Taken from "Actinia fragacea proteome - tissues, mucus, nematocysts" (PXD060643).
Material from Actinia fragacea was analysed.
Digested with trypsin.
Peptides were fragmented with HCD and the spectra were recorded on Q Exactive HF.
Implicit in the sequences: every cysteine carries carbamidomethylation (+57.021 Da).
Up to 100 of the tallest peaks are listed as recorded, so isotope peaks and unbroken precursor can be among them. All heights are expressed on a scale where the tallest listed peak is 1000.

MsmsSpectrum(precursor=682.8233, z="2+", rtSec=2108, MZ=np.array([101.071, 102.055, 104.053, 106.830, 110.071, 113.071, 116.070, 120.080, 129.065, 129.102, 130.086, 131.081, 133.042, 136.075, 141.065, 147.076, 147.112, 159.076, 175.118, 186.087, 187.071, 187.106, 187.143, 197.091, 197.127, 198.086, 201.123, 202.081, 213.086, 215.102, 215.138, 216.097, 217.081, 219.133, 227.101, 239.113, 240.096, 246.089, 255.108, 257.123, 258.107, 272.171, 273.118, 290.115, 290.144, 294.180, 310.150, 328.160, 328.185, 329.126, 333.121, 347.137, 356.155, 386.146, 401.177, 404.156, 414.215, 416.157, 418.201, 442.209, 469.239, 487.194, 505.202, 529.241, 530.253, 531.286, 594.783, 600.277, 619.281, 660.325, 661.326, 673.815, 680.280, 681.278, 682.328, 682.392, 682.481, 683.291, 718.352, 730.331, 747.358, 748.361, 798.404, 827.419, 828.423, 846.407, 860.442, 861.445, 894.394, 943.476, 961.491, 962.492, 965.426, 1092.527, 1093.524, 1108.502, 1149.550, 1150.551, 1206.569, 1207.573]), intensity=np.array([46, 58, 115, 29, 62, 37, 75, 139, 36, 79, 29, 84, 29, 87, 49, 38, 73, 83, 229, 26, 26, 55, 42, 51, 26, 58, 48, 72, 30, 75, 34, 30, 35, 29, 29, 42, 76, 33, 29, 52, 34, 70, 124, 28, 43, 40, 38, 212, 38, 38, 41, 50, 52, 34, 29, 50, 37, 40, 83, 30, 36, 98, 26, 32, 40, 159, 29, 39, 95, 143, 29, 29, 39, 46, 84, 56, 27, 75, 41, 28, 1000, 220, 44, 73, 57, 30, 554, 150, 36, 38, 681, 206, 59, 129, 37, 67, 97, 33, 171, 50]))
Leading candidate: ASGGMTISELQDR
Confidence in the match: 99%
Formula: C54H93N17O22S
Monoisotopic mass: 1363.6402 Da
Backbone bonds with an ion: 11 of 12
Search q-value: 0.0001
Termini: one end was not made by the enzyme
Stretches of unproven order: A1-S2
Matched peaks: 101.071 = imm(Q); 102.055 = imm(E); 104.053 = imm(M); 131.081 = a2+; 141.065 = b2-H2O+; 159.076 = b2+; 175.118 = y1+; 187.143 = TI-CO internal; 197.127 = TI-H2O internal; 198.086 = b3-H2O+; 201.123 = IS internal; 202.081 = SGG internal; 215.138 = TI internal; 216.097 = b3+; 217.081 = SE internal; 246.089 = GGM internal; 255.108 = b4-H2O+; 273.118 = b4+; 290.115 = GMT internal; 290.144 = y2+; 333.121 = SGGM internal; 347.137 = GGMT internal; 386.146 = b5-H2O+; 401.177 = y3-NH3+; 404.156 = b5+; 418.201 = y3+; 487.194 = b6-H2O+; 505.202 = b6+; 531.286 = y4+; 594.783 = y11-H2O++; 600.277 = b7-H2O+; 660.325 = y5+; 661.326 = y5+ iso1; 673.815 = prec-H2O++; 730.331 = y6-NH3+; 747.358 = y6+; 748.361 = y6+ iso1; 860.442 = y7+; 861.445 = y7+ iso1; 943.476 = y8-H2O+; 961.491 = y8+; 962.492 = y8+ iso1; 1092.527 = y9+; 1093.524 = y9+ iso1; 1149.550 = y10+; 1150.551 = y10+ iso1; 1206.569 = y11+; 1207.573 = y11+ iso1